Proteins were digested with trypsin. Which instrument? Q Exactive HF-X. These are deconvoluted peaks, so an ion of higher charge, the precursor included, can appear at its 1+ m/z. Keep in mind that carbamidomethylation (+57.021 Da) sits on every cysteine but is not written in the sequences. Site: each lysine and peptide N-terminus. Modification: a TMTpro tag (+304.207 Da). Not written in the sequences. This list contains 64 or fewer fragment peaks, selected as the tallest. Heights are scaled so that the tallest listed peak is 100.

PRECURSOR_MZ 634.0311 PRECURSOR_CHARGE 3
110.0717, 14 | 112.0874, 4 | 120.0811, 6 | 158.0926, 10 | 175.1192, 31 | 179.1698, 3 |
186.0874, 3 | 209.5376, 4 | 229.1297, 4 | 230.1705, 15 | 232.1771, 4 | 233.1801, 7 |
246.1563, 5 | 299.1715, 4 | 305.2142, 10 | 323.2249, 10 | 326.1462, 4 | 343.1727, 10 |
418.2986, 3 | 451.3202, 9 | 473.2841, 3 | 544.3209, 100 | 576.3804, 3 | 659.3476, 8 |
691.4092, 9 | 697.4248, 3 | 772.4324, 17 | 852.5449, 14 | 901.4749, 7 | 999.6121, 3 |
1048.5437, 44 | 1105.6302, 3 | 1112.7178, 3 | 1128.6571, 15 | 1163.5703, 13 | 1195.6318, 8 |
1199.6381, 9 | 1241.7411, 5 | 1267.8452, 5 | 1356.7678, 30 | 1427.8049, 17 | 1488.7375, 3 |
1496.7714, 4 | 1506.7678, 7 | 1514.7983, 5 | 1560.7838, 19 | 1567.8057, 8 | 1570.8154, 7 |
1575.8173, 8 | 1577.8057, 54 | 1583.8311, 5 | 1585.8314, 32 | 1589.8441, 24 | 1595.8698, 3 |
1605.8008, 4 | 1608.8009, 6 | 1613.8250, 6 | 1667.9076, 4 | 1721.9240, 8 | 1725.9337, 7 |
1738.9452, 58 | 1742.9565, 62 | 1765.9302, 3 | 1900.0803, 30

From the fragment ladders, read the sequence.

With m/z 634.0311 and charge 3+, the precursor has a neutral mass of 1899.071 Da.

The y ladder begins at 19.018 (water plus a proton) and is read from the C-terminus:
y1 175.1192: +156.1014 = R
y2 246.1563: +71.0371 = A
y4 473.2841: +227.1278 = possibly A + R, or L/I + N, or Q + V
y5 544.3209: +71.0368 = A
y6 659.3476: +115.0267 = a gap consistent with D
y7 772.4324: +113.0848 = L/I
y8 901.4749: +129.0425 = E
y9 1048.5437: +147.0688 = F
y10 1163.5703: +115.0266 = D
Remainder from the last y ion to MH+: 736.51 = K(+304.21) with the terminal +304.21

b ladder, starting at 1.007 for a proton, read from the N-terminus:
b2 852.5449: +851.5376 = possibly D + K(+304.21), after taking off the terminal +304.21
b3 999.6121: +147.0672 = F
b4 1128.6571: +129.0450 = E
b5 1241.7411: +113.0840 = L/I
b6 1356.7678: +115.0267 = a gap consistent with D
b7 1427.8049: +71.0371 = A

Partial sequence: KDFEL[115.0267]A[227.1278]AR. Each L may be isoleucine.

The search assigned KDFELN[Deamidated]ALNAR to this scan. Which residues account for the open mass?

115.0267 = N[Deamidated] (calculated 115.027)
227.1278 = LN (calculated 227.127)
Total: 1899.071 Da calculated, 1899.071 Da from the precursor.

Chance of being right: 99%
Fragment annotation:
112.09  imm. R-NH3
120.08  imm. F
158.09  y1-NH3
175.12  y1
186.09  int NA
229.13  y2-NH3
246.16  y2
299.17  int ALN
305.21  whole tag
343.17  y3-NH3
473.28  y4
544.32  y5
659.35  y6
772.43  y7
852.54  b2
901.47  y8
999.61  b3
1048.54  y9
1128.66  b4
1163.57  y10
1241.74  b5
1356.77  b6
1427.80  b7
1900.08  parent